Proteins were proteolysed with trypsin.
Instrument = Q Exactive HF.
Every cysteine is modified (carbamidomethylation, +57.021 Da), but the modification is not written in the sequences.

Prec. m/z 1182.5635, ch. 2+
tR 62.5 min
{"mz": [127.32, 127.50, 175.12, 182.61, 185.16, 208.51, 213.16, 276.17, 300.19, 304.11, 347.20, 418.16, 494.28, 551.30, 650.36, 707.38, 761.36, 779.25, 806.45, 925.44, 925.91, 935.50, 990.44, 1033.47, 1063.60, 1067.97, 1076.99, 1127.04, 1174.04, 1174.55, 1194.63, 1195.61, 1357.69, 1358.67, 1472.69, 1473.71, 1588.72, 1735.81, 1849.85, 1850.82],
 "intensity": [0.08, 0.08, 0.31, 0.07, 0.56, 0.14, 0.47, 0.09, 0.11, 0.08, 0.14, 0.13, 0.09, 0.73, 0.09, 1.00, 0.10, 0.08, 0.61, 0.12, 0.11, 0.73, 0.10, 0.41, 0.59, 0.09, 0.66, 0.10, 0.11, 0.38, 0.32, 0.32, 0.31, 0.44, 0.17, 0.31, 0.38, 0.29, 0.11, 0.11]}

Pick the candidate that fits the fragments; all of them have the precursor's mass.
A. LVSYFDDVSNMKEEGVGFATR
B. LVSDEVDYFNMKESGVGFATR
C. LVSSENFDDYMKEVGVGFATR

It's C: LVSSENFDDYMKEVGVGFATR. b and y ions matched in the spectrum: 9 for A, 9 for B and 14 for C.

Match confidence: 99%
Ion assignments: {"707.38": "y7", "551.30": "y5", "935.50": "y9", "806.45": "y8", "1063.60": "y10", "185.16": "a2", "213.16": "b2", "1194.63": "y11", "1357.69": "y12", "175.12": "y1", "347.20": "y3", "418.16": "internal SSEN", "300.19": "b3", "1174.04": "parent-NH3 2+", "1067.97": "y19-NH3 2+", "494.28": "y4", "650.36": "y6", "276.17": "y2", "304.11": "internal SSE"}